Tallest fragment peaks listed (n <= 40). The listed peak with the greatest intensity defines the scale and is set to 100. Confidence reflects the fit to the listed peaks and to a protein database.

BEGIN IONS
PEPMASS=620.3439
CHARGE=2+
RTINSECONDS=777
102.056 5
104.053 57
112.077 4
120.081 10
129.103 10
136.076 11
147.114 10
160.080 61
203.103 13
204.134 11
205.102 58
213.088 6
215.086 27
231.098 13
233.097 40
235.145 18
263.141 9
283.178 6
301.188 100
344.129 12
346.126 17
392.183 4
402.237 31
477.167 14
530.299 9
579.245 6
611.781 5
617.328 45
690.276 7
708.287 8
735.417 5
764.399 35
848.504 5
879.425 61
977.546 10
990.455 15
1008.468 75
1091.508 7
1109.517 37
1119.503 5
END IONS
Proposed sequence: YVEIQKGQFK
Match confidence: probable
Chemical formula: C58H90N14O16; Theoretical neutral mass: 1238.6659 Da; Explained intensity: 12%; Backbone bonds with an ion: 4 of 9; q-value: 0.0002; Protein: Isoleucine--tRNA ligase (ileS, A0A8S0W560); Protein's organism: Acididesulfobacillus acetoxydans
Assigned peaks: 102.056 = immonium E | 120.081 = immonium F | 129.103 = y1-H2O+ | 136.076 = immonium Y | 147.114 = y1+ | 235.145 = a2+ | 263.141 = b2+ | 392.183 = b3+ | 530.299 = y9-NH3++ | 735.417 = y6+ | 848.504 = y7+ | 977.546 = y8+
Looks chimeric with: MTEDFSQTPGK, 2+, precursor 620.78. Ions: 204.134 = y2+ | 233.097 = b2+ | 301.188 = y3+ | 402.237 = y4+ | 477.167 = b4+ | 617.328 = y6+ | 764.399 = y7+ | 879.425 = y8+ | 1008.468 = y9+ | 1109.517 = y10+

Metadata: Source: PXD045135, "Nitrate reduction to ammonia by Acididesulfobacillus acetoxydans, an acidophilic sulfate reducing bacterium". Material from Acididesulfobacillus acetoxydans was analysed. Sample details: strain: DSM 29876; material: cells; medium: anoxic basal medium with glycerol and yeast extract; time: mid-exponential phase; treatment: sulfate as electron acceptor (20 mM sulfate). Digestion of the proteins employed trypsin. Note that the data were acquired on Orbitrap Exploris 480 with HCD fragmentation.